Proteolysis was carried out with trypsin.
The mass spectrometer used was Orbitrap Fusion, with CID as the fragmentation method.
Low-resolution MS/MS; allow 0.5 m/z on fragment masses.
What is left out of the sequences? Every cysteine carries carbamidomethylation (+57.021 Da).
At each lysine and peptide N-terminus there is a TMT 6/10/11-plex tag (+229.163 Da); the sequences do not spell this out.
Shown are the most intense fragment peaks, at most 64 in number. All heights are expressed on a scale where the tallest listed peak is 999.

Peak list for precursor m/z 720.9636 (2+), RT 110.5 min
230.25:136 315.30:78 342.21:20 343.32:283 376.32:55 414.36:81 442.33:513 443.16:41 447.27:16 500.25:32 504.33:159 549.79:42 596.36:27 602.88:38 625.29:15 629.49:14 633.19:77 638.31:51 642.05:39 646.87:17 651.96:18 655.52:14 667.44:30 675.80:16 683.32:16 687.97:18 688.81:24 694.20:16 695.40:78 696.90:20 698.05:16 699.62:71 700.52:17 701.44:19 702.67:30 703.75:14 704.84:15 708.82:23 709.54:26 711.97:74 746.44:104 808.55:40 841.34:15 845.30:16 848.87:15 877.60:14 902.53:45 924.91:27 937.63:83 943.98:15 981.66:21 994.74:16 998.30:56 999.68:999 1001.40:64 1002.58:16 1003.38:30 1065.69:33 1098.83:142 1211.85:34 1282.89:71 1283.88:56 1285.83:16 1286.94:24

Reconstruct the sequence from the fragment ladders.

Precursor m/z 720.9636 at 2+ works out to 1439.913 Da neutral mass.

y series, read from the C-terminus, beginning at water plus a proton (19.018):
y1 376.32: +357.30 = K(+229.16)
y2 447.27: +70.95 = A
y3 504.33: +57.06 = G
y5 746.44: +242.11 = a gap (could be E + L/I, or N + Q, in either order)
y(n) 902.53: +156.09 = a gap (could be R, or G + V, in either order)
y(n) 999.68: +97.15 = P
y(n) 1098.83: +99.15 = V
Delta mass, final y ion to intact peptide (MH+): 342.09 = L/I with the terminal +229.16

We read the b series from the N-terminus, starting from a proton (1.007):
b1 343.32: +342.31 = L/I with the terminal +229.16
b2 442.33: +99.01 = V
b4 596.36: +154.03 = a gap (could be G + P, in either order)
b5 695.40: +99.04 = V
b6 808.55: +113.15 = L/I
b7 937.63: +129.08 = E
b(n) 1065.69: +128.06 = a gap (could be Q, or A + G, in either order)
Gap from the last b ion to MH+ - H2O: 357.22 = K(+229.16)

The complement of y 902.53 lies 56.96 from b 596.36: G

Sequence matched: LVPGVLEGAK (theoretical mass 1439.912 Da). The masses do not tell L from I, so that choice is not read from the ladders.

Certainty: very strong, 99%
Ion assignments: 999.68 [y8]; 442.33 [b2]; 343.32 [b1]; 504.33 [y3]; 1098.83 [y9]; 746.44 [y5]; 937.63 [b7]; 414.36 [a2]; 695.40 [b5]; 315.30 [a1]; 711.97 [parent-H2O 2+]; 376.32 [y1]; 902.53 [y7]; 549.79 [y9 2+]; 443.16 [b2 M+1]; 808.55 [b6]; 1065.69 [b9]; 500.25 [y8 2+]; 667.44 [a5]; 596.36 [b4]; 981.66 [y8-H2O]; 447.27 [y2]